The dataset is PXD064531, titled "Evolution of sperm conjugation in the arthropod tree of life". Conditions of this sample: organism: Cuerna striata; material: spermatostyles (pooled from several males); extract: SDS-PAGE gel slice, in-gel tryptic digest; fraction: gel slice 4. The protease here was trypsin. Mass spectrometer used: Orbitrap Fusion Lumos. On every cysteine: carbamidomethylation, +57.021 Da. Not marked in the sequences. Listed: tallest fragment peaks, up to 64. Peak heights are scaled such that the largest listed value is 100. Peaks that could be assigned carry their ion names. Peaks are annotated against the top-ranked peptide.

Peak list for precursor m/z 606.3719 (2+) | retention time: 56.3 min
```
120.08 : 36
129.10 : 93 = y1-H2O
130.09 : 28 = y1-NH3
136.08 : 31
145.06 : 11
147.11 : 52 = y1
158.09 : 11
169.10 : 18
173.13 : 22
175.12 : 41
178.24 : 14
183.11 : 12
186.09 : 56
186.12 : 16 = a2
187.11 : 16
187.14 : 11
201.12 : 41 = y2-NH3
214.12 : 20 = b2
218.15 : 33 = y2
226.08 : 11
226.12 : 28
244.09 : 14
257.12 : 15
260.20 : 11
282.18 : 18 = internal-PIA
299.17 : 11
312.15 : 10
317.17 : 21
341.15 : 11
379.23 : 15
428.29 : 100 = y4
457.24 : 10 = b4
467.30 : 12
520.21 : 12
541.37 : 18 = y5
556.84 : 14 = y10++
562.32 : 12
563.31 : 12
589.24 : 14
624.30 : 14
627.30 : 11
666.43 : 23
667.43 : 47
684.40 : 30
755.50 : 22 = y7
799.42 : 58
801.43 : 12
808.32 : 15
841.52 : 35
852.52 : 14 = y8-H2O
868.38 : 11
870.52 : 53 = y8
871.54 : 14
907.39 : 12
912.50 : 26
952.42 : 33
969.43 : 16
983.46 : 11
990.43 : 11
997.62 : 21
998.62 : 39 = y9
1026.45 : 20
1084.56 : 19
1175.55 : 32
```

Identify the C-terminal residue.
That is lysine (K).

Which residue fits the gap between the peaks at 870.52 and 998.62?
The gap equals 128.10 and corresponds to lysine (K), which has a residue mass of 128.09.

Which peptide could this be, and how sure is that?
VNKDTLLPIAK (0.99)

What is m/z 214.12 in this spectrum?
The signal at m/z 214.12 is annotated b2: the first 2 residues (VN), charge 1+.

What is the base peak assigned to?
The ion at m/z 428.29 is y4, corresponding to the last 4 residues (PIAK), charge 1+.

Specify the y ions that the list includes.
y1, y2, y4, y5, y7, y8, y9 and y10.

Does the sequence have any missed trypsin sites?
Missed cleavage count: 1; located after K3.